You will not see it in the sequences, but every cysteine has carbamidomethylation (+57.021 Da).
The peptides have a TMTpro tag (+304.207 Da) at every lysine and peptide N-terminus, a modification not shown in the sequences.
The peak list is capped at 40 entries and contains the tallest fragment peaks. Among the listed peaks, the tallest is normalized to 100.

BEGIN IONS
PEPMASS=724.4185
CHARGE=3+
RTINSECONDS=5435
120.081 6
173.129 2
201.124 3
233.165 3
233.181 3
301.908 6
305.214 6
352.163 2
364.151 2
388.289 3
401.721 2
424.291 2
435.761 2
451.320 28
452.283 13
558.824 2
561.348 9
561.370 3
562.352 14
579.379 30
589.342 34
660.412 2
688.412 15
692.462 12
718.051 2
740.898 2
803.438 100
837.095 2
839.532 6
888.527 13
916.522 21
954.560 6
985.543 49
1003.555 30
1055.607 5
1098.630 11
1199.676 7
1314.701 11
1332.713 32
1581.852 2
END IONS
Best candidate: FHVDISLTDFIQK - 99%
Modified residues: only the fixed ones
Precursor error: +2.5 ppm
Backbone bonds with an ion: 12 of 12
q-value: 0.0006
Assignments: 803.44 -> b4; 985.54 -> b6-H2O; 589.34 -> b2; 1332.71 -> b9; 1003.56 -> b6; 579.38 -> y2; 451.32 -> y1; 916.52 -> b5; 688.41 -> b3; 562.35 -> y2-NH3; 452.28 -> b1; 888.53 -> a5; 692.46 -> y3; 1314.70 -> b9-H2O; 1098.63 -> b7-H2O; 561.35 -> a2; 1199.68 -> b8-H2O; 839.53 -> y4; 954.56 -> y5; 305.21 -> intact tag; 120.08 -> Imm-F; 1055.61 -> y6; 201.12 -> int IS; 561.37 -> y2-H2O; 173.13 -> int IS-CO; 424.29 -> a1; 558.82 -> b7++; 352.16 -> int HVD; 660.41 -> a3; 364.15 -> int TDF

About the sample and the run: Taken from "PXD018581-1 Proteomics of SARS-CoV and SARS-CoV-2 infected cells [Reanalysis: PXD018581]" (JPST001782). Proteins were subjected to digestion with trypsin. For these measurements the instrument was Q Exactive HF-X.